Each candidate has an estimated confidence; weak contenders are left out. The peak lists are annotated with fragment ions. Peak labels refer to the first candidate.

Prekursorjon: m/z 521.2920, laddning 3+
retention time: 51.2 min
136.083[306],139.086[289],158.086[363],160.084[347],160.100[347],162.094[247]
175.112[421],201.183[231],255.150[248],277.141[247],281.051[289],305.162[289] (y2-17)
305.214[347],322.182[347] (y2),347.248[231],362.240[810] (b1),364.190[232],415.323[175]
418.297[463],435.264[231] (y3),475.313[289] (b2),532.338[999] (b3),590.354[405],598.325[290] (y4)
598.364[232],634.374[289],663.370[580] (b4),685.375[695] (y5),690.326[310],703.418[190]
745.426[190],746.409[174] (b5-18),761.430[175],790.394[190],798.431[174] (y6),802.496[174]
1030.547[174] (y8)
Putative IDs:
1. [iTRAQ8plex]-GLGMTLSYLFR (secure)
Elemental formula: C65[13C]7H116N17[15N]O18S; Calculated monoisotopic mass: 1560.8641 Da; Share of listed intensity explained: 42%; Cleavages seen: 9 of 10; Source protein: NADH dehydrogenase [ubiquinone] iron-sulfur protein 8, mitochondrial (Ndufs8, Q8K3J1); Species: Mus musculus

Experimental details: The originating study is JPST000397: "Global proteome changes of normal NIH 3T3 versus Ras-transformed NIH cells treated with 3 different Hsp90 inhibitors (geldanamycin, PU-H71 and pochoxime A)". The sample under study is from Mus musculus. Sample conditions: material: cultured fibroblast cells; time: 24 h treatment; medium: DMEM with 10% fetal bovine serum; mixed in run: normal NIH-3T3 and Ras-transformed NIH-3T3 cells treated with vehicle (DMSO), geldanamycin, PU-H71 or pochoxime A. The digest was prepared with trypsin. Data acquired on TripleTOF 5600.